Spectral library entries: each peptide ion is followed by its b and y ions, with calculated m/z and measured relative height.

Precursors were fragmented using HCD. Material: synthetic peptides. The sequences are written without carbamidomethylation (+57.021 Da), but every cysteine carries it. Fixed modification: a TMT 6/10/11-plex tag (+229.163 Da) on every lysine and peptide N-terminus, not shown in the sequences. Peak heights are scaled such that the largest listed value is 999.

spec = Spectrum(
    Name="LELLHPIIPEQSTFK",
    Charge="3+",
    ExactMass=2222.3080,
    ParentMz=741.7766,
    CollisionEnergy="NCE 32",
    peaks={1388.799: (30, "y10"), 1291.746: (10, "y9"), 1178.662: (130, "y8"), 1158.745: (90, "b8"), 1065.578: (999, "y7"), 1045.661: (70, "b7"), 968.525: (60, "y6"), 932.577: (10, "b6"), 839.482: (120, "y5"), 835.524: (490, "b5"), 763.432: (10, "y11²⁺"), 756.953: (20, "b11²⁺"), 711.424: (190, "y4"), 698.465: (470, "b4"), 694.903: (70, "y10²⁺"), 692.924: (30, "b10²⁺"), 624.392: (110, "y3"), 589.835: (120, "y8²⁺"), 585.381: (110, "b3"), 579.876: (639, "b8²⁺"), 533.293: (320, "y7²⁺"), 523.344: (989, "y2"), 472.297: (40, "b2"), 466.792: (220, "b6²⁺"), 420.245: (10, "y5²⁺"), 418.266: (659, "b5²⁺"), 376.276: (120, "y1"), 343.254: (10, "b1")}
)

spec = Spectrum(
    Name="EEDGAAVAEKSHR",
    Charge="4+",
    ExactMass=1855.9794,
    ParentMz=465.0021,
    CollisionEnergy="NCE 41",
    peaks={956.547: (10, "y6"), 802.378: (210, "b6"), 731.341: (500, "b5"), 660.304: (749, "b4"), 627.859: (30, "y10²⁺"), 603.282: (440, "b3"), 599.349: (60, "y9²⁺"), 563.830: (410, "y8²⁺"), 528.312: (450, "y7²⁺"), 488.255: (230, "b2"), 478.777: (999, "y6²⁺"), 443.259: (220, "y5²⁺"), 399.210: (50, "y3"), 378.738: (180, "y4²⁺"), 359.213: (170, "b1"), 319.521: (10, "y6³⁺"), 312.178: (50, "y2"), 200.109: (10, "y3²⁺"), 175.119: (390, "y1")}
)

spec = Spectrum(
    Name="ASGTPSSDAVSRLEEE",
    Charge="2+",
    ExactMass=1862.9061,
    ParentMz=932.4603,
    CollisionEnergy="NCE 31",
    peaks={1563.713: (1, "y15"), 1476.681: (1, "y14"), 1419.660: (1, "y13"), 1318.612: (8, "y12"), 1189.590: (1, "b11"), 1134.527: (1, "y10"), 1102.558: (3, "b10"), 1047.495: (1, "y9"), 1003.489: (4, "b9"), 932.452: (999, "b8"), 861.431: (1, "y7"), 858.934: (23, "b15²⁺"), 817.425: (2, "b7"), 794.412: (19, "b14²⁺"), 762.363: (4, "y6"), 730.393: (5, "b6"), 729.891: (3, "b13²⁺"), 675.331: (2, "y5"), 673.349: (12, "b12²⁺"), 546.308: (37, "b4"), 519.230: (1, "y4"), 445.261: (9, "b3"), 406.146: (1, "y3"), 388.239: (11, "b2"), 301.207: (22, "b1"), 277.103: (1, "y2"), 148.060: (1, "y1")}
)

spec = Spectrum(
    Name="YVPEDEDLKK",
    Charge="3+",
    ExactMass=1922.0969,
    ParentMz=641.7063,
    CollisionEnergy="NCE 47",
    peaks={1431.810: (10, "y8"), 1077.494: (30, "b7"), 846.618: (20, "y3"), 833.424: (40, "b5"), 733.534: (20, "y2"), 718.397: (10, "b4"), 716.408: (60, "y8²⁺"), 667.882: (10, "y7²⁺"), 603.361: (20, "y6²⁺"), 545.847: (40, "y5²⁺"), 492.302: (290, "b2"), 481.326: (20, "y4²⁺"), 423.812: (140, "y3²⁺"), 393.234: (999, "b1"), 376.276: (260, "y1")}
)

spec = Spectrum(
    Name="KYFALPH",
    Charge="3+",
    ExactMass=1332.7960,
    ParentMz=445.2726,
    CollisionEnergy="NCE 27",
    peaks={589.871: (30, "b6²⁺"), 541.344: (999, "b5²⁺"), 484.802: (519, "b4²⁺"), 449.284: (90, "b3²⁺"), 375.749: (20, "b2²⁺"), 294.218: (10, "b1²⁺"), 253.130: (180, "y2"), 156.077: (90, "y1")}
)

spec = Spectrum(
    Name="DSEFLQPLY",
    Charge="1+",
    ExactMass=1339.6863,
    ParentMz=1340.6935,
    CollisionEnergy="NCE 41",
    peaks={949.483: (30, "b6"), 821.424: (90, "b5"), 708.340: (470, "b4"), 561.272: (999, "b3"), 432.229: (210, "b2"), 345.197: (230, "b1"), 295.165: (20, "y2")}
)

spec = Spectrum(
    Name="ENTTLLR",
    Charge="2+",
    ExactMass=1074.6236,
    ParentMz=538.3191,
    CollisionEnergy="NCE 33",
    peaks={901.519: (250, "b6"), 788.435: (509, "b5"), 717.425: (160, "y6"), 675.351: (390, "b4"), 603.382: (40, "y5"), 574.303: (100, "b3"), 502.335: (30, "y4"), 473.256: (80, "b2"), 401.287: (40, "y3"), 359.213: (170, "b1"), 288.203: (50, "y2"), 175.119: (999, "y1")}
)

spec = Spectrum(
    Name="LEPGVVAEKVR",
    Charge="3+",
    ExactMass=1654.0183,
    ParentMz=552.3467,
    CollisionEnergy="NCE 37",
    peaks={1312.779: (30, "y10"), 1183.736: (280, "y9"), 1086.683: (60, "y8"), 1029.662: (80, "y7"), 1024.588: (60, "b8"), 930.593: (160, "y6"), 895.545: (40, "b7"), 831.525: (180, "y5"), 824.508: (90, "b6"), 760.488: (50, "y4"), 740.961: (240, "b10²⁺"), 725.440: (480, "b5"), 691.426: (210, "b9²⁺"), 656.893: (280, "y10²⁺"), 631.445: (50, "y3"), 626.371: (430, "b4"), 592.372: (999, "y9²⁺"), 569.350: (20, "b3"), 543.845: (20, "y8²⁺"), 472.297: (450, "b2"), 465.800: (70, "y6²⁺"), 416.266: (30, "y5²⁺"), 380.748: (20, "y4²⁺"), 343.254: (150, "b1"), 316.226: (120, "y3²⁺"), 274.187: (30, "y2"), 175.119: (240, "y1")}
)

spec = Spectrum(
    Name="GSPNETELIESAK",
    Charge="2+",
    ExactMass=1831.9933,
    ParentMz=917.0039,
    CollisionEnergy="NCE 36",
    peaks={1546.816: (67, "y12"), 1459.784: (500, "y11"), 1457.732: (135, "b12"), 1386.695: (216, "b11"), 1299.663: (459, "b10"), 1248.688: (122, "y9"), 1170.620: (526, "b9"), 1119.646: (391, "y8"), 1057.536: (729, "b8"), 1018.598: (310, "y7"), 944.452: (729, "b7"), 889.556: (526, "y6"), 815.410: (243, "b6"), 776.472: (446, "y5"), 714.362: (554, "b5"), 663.387: (864, "y4"), 585.319: (270, "b4"), 534.345: (851, "y3"), 447.313: (472, "y2"), 376.276: (864, "y1"), 374.224: (999, "b2"), 287.192: (405, "b1")}
)

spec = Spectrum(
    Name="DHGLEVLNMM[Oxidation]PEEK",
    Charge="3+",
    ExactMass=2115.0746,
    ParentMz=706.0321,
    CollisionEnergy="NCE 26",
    peaks={1385.675: (50, "b10"), 1238.640: (50, "b9"), 1236.617: (10, "y8"), 1123.532: (50, "y7"), 1107.600: (80, "b8"), 1009.490: (40, "y6"), 993.557: (120, "b7"), 880.473: (100, "b6"), 878.449: (100, "y5"), 781.404: (70, "b5"), 731.414: (999, "y4"), 693.341: (250, "b10²⁺"), 668.346: (10, "y9²⁺"), 652.362: (30, "b4"), 634.361: (50, "y3"), 619.824: (340, "b9²⁺"), 618.812: (20, "y8²⁺"), 562.270: (10, "y7²⁺"), 554.303: (589, "b8²⁺"), 539.278: (10, "b3"), 505.318: (80, "y2"), 505.248: (10, "y6²⁺"), 497.282: (140, "b7²⁺"), 482.256: (10, "b2"), 440.740: (260, "b6²⁺"), 439.728: (90, "y5²⁺"), 391.206: (180, "b5²⁺"), 376.276: (80, "y1"), 366.210: (230, "y4²⁺"), 345.197: (20, "b1"), 326.684: (10, "b4²⁺")}
)